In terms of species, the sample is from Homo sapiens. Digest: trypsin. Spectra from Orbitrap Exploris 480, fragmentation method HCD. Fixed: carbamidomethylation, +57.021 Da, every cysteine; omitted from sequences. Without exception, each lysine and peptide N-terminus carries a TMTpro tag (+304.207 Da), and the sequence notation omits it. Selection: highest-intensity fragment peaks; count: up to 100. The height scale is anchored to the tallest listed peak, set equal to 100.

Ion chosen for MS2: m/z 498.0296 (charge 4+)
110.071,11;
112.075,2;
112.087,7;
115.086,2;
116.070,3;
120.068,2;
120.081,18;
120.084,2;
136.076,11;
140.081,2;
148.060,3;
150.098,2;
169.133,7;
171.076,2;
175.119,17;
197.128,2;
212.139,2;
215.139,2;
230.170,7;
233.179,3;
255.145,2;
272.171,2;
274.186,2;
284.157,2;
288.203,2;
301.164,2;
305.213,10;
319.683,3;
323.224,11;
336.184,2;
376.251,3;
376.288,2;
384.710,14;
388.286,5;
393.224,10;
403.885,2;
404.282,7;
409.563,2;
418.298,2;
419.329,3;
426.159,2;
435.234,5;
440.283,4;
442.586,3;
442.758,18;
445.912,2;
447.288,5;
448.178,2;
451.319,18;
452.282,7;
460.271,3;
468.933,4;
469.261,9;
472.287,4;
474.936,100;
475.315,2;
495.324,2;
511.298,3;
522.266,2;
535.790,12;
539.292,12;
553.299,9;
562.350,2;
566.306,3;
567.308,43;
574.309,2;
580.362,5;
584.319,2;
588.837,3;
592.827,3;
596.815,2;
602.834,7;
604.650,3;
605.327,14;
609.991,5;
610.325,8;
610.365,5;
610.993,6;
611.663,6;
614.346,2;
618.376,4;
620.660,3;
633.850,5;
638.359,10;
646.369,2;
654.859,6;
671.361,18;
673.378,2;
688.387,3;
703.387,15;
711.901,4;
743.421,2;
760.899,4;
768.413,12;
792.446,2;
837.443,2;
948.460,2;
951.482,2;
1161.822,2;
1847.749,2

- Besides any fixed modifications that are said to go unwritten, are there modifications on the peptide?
  No, none to report.

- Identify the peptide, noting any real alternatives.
  FDPVRGEVPPRYPR [99%]

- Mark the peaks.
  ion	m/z
y(1)	175.119
y(2)	272.171
y(3)	435.234
y(5)	688.387
y(6)²⁺	393.224
y(7)²⁺	442.758
y(9)²⁺	535.790
y(10)³⁺	409.563
y(11)³⁺	442.586
y(12)²⁺	711.901
y(12)³⁺	474.936
b(1)	452.282
b(2)	567.308
b(5)²⁺	460.271
b(7)²⁺	553.299
b(8)²⁺	602.834
y(2)-NH3	255.145
y(4)-NH3	574.309
y(5)-NH3	671.361
y(5)-NH3²⁺	336.184
y(6)-NH3	768.413
y(6)-NH3²⁺	384.710
y(10)-NH3²⁺	605.327
y(11)-NH3²⁺	654.859
y(12)-NH3²⁺	703.387
y(13)-NH3²⁺	760.899
internal PV-CO	169.133
internal PV	197.128
internal PVRGE	539.292
internal PVRGEV	638.359
imm. R-NH3	112.087
imm. F	120.081
imm. Y	136.076
cleaved tag	305.213

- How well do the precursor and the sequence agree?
  From the calculated m/z, 498.0302, an error of -1.2 ppm follows.